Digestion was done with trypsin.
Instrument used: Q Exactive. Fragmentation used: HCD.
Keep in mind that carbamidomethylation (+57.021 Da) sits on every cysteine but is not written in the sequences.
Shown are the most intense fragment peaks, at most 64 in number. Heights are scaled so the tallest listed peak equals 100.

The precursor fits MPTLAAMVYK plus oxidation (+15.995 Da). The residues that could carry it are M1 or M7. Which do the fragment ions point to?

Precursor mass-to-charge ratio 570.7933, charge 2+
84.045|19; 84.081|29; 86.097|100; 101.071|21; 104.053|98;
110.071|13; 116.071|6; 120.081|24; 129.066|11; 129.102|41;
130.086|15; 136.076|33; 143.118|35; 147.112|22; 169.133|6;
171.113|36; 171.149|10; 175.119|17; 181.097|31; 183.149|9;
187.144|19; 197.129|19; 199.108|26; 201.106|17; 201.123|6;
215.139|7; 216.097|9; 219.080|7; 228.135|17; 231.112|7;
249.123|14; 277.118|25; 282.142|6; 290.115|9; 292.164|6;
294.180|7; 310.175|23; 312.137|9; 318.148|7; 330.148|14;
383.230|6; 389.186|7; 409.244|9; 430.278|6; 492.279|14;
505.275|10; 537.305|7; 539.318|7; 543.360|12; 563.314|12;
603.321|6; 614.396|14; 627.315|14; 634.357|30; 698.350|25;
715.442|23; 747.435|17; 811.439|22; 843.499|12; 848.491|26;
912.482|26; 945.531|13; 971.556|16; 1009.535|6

The location is M7: MPTLAAM(ox)VYK. For y6 at 698.350, y7 at 811.439 and y8 at 912.482, M7 gives a match and placement on M1 gives none.

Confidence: very strong, 99%
Matched peaks: immonium K-NH3 84.08 | immonium L/I 86.10 | immonium M 104.05 | y1-H2O 129.10 | y1-NH3 130.09 | immonium Y 136.08 | y1 147.11 | a2 201.11 | int AAM(ox) 290.12 | y2-H2O 292.16 | y2 310.18 | b3-H2O 312.14 | int AM(ox)V 318.15 | b3 330.15 | int PTLA 383.23 | int AAM(ox)V 389.19 | y3 409.24 | y4-CH4SO 492.28 | y9^2 505.28 | y5-CH4SO 563.31 | y5 627.32 | y6-CH4SO 634.36 | y6 698.35 | y7-CH4SO 747.44 | y7 811.44 | y8-CH4SO 848.49 | y8 912.48 | y9-CH4SO 945.53 | y9 1009.54